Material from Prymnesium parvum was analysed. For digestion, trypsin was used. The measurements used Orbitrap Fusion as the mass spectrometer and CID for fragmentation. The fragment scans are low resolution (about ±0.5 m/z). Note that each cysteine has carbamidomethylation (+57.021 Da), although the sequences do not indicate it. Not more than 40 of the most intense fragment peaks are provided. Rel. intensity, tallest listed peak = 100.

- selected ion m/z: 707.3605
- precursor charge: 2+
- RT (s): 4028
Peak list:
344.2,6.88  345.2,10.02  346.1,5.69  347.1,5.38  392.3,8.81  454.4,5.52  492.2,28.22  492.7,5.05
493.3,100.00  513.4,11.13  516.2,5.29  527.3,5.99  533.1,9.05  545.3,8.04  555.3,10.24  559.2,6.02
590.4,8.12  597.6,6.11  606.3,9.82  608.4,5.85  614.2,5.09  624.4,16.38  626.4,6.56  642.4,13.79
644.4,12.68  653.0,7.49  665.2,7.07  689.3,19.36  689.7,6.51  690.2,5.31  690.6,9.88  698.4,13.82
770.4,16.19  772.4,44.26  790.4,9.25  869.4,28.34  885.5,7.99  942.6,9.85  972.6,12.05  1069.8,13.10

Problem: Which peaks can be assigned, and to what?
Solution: 392.3 [y4], 555.3 [y5 +Y], 642.4 [y6 +S], 770.4 [y7 +Q], 869.4 [y8 +V], 345.2 [b4], 545.3 [b6 +SL], 644.4 [b7 +V], 772.4 [b8 +Q], 624.4 [y6-H2O], 527.3 [b6-H2O], 626.4 [b7-H2O], 698.4 [parent-H2O^2]

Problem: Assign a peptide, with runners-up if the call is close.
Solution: GSSLSLVQSYSASK
Posterior probability: 99%
Other candidates: none in contention

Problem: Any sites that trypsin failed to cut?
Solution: It has none.